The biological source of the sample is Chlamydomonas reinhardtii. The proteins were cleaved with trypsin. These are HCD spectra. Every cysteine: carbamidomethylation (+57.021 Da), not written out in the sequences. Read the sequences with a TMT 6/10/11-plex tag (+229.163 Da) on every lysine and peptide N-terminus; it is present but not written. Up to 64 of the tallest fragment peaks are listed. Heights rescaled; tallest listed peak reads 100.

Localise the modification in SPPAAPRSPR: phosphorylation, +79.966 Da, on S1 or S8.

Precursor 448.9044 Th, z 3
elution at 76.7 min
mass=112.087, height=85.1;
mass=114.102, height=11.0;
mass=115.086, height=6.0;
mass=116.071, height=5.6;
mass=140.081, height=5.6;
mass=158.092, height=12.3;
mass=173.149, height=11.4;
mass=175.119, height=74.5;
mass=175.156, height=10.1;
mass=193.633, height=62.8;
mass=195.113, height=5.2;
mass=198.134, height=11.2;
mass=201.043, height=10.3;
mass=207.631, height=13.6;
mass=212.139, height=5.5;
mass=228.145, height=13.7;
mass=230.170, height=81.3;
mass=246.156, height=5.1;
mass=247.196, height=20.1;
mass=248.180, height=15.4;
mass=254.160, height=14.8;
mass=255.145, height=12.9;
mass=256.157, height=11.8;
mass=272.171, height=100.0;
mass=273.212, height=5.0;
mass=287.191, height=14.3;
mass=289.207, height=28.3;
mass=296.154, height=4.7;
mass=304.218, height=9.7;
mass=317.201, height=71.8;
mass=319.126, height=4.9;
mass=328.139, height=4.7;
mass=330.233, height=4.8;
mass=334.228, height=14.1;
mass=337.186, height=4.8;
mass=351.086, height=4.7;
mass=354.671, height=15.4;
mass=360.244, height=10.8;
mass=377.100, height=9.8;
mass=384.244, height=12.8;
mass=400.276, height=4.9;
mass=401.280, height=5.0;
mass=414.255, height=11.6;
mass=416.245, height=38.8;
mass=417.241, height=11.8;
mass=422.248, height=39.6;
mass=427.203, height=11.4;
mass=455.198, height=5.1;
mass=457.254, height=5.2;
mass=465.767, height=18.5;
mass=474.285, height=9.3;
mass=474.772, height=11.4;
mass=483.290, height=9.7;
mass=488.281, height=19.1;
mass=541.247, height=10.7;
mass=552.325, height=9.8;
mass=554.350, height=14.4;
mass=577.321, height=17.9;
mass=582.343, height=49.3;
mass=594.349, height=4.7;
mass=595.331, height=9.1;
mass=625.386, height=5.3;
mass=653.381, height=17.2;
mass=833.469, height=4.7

The residue carrying it is S8: SPPAAPRS[+79.9663]PR. The fragment evidence, b(1)+ at 317.201, b(4)+ at 582.343 and b(5)+ at 653.381, agrees with S8 but not with S1.

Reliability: 0.99
Fragment assignments: 175.119 (y(1)+), 272.171 (y(2)+), 317.201 (b(1)+), 414.255 (b(2)+), 582.343 (b(4)+), 653.381 (b(5)+), 158.092 (y(1)-NH3+), 254.160 (y(2)-H2O+), 255.145 (y(2)-NH3+), 594.349 (y(5)-H3PO4+), 833.469 (y(8)-H3PO4+), 417.241 (y(8)-H3PO4++), 465.767 (y(9)-H3PO4++), 488.281 (b(8)-H3PO4++), 289.207 (a(1)+), 554.350 (a(4)+), 625.386 (a(5)+), 416.245 (precursor-H3PO4+++), 195.113 (int. PP), 337.186 (int. PPAA), 112.087 (immonium R-NH3), 230.170 (whole tag)